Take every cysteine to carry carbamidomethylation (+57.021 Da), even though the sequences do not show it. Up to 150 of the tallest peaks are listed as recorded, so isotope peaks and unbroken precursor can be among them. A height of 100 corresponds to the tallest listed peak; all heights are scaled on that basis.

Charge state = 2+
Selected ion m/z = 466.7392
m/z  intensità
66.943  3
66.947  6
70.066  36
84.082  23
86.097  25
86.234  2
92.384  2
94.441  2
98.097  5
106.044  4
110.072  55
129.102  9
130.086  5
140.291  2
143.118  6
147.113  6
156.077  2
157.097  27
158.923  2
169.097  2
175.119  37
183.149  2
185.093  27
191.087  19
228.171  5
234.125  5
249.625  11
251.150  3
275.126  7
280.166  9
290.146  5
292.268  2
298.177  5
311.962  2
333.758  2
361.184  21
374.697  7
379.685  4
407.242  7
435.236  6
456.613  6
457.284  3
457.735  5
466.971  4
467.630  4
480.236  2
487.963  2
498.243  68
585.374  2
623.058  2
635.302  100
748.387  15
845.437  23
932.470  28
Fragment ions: 175.119: y1 +R; 290.146: y2 +D; 361.184: y3 +A; 498.243: y4 +H; 249.625: y4 2+; 635.302: y5 +H; 748.387: y6 +L; 374.697: y6 2+; 845.437: y7 +P; 185.093: b2 +SP; 298.177: b3 +L; 435.236: b4 +H; 379.685: b7 2+ +HAD; 480.236: y4-H2O; 280.166: b3-H2O; 157.097: a2; 407.242: a4; 457.735: p-H2O 2+; 932.470: p; 251.150: internal LH; 275.126: internal HH; 70.066: immonium P; 86.097: immonium L/I; 110.072: immonium H
Suggested sequence: SPLHHADR [firm]
Molecular formula: C39H61N15O12
Matched intensity: 79%
Bonds covered: 7 of 7
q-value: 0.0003
From protein: Prolyl oligopeptidase family protein (SRIMR7_07140, A0ABY3YV50)
Taxon: Streptomyces rimosus
Measured neutral mass: 931.464 Da
Order not shown by the fragments: none

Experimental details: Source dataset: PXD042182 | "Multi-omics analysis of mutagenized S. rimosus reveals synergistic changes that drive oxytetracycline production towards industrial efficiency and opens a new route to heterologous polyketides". Species sampled: Streptomyces rimosus subsp. rimosus. Sample details: material: cells. Protease for the digest: trypsin. Instrument for these spectra: Q Exactive HF. Note that fragments of known charge are reported as if singly charged.